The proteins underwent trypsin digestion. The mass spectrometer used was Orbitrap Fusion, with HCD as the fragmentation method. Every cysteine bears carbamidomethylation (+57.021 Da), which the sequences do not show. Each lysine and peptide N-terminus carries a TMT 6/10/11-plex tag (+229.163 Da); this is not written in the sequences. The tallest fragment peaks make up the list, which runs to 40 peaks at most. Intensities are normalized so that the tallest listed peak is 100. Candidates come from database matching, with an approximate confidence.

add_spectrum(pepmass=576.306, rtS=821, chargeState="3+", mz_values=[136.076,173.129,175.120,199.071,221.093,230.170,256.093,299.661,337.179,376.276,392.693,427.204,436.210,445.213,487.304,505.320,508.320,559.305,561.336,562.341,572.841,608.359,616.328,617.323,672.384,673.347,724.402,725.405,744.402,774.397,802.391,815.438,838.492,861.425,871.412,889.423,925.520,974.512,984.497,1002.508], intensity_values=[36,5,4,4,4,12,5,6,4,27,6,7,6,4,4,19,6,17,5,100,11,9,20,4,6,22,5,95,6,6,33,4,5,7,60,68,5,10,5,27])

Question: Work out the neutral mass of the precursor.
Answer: Result 1725.896 Da; calc: (m/z − 1.00728) × 3.

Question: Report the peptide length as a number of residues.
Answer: 13 amino acid residues.

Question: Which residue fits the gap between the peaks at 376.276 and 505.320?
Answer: Spacing 129.044 -> glutamate (E), residue mass 129.043.

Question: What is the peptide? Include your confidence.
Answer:
1. GNGTGGESIYGEK | secure

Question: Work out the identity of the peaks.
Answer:
y3 562.341
y4 725.405
b8 889.423
b8-H2O 871.412
imm Y 136.076
b7 802.391
b9 1002.508
y1 376.276
b6 673.347
b5 616.328
y2 505.320
b4 559.305
tag ion 230.170
a9 974.512
a8 861.425
a7 774.397
y5 838.492
y6 925.520
b9-H2O 984.497
y2-H2O 487.304
internal-YG 221.093

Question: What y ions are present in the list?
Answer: y1, y2, y3, y4, y5 and y6.